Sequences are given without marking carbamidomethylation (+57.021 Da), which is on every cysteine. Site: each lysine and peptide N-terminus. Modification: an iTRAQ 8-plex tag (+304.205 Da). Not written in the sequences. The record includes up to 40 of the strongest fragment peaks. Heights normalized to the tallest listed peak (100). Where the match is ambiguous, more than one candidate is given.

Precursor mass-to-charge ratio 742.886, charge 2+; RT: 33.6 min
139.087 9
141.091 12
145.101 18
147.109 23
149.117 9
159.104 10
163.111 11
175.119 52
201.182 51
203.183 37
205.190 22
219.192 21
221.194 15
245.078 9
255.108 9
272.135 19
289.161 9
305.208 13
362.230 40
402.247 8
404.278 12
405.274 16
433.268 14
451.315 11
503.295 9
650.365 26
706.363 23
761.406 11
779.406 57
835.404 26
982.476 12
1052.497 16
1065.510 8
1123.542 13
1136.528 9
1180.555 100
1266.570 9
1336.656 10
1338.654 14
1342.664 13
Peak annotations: 175.119 [y1]; 289.161 [y2]; 402.247 [y3]; 503.295 [y4]; 650.365 [y5]; 779.406 [y6]; 1052.497 [y9]; 1123.542 [y10]; 362.230 [b1]; 433.268 [b2]; 706.363 [b5]; 835.404 [b6]; 982.476 [b7]; 272.135 [y2-NH3]; 761.406 [y6-H2O]; 1065.510 [b8-H2O]; 405.274 [a2]; 245.078 [int(DE)]
Candidates:
1) GAGTDEFTLNR (secure)
Modified residues: only the fixed ones
Chemical formula: C56[13C]7H101N18[15N]O22
Calculated monoisotopic mass: 1483.7574 Da
Backbone bonds with an ion: 8 of 10
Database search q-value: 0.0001
Measured neutral mass: 1483.757 Da
Stretches of unproven order: G3-D5

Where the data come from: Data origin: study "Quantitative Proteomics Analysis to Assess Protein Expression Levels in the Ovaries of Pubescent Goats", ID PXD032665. Sample organism: Capra hircus. Sample details: strain: Anhui white goat; material: ovary; itraq mix: prepubertal and pubertal ovaries. The proteins had been digested by trypsin. Instrument | Q Exactive HF.